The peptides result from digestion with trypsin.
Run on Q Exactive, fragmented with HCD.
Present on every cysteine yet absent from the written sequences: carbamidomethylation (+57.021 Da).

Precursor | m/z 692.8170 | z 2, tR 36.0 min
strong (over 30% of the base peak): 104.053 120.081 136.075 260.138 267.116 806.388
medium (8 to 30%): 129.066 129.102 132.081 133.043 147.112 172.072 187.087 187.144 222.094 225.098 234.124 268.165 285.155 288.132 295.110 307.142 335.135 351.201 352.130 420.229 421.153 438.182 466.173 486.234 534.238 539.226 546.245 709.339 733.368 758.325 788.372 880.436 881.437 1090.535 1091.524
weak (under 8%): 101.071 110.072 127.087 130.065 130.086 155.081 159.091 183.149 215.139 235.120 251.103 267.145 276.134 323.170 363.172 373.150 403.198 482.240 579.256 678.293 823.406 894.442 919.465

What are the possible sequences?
{"MYGNLPGLTMCK": "90%"}

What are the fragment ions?
104.053 -> M immonium; 127.087 -> int PG-CO; 129.102 -> y1-H2O; 130.086 -> y1-NH3; 133.043 -> C(cam) immonium; 136.075 -> Y immonium; 147.112 -> y1; 155.081 -> int PG; 172.072 -> int GN; 187.144 -> int LT-CO; 215.139 -> int LT; 267.116 -> a2; 268.165 -> int LPG; 285.155 -> int GNL; 295.110 -> b2; 307.142 -> y2; 335.135 -> int YGN; 352.130 -> b3; 403.198 -> int GLTM; 421.153 -> y3-NH3; 438.182 -> y3; 466.173 -> b4; 539.226 -> y4; 579.256 -> b5; 709.339 -> y6; 788.372 -> y7-H2O; 806.388 -> y7; 919.465 -> y8; 1090.535 -> y10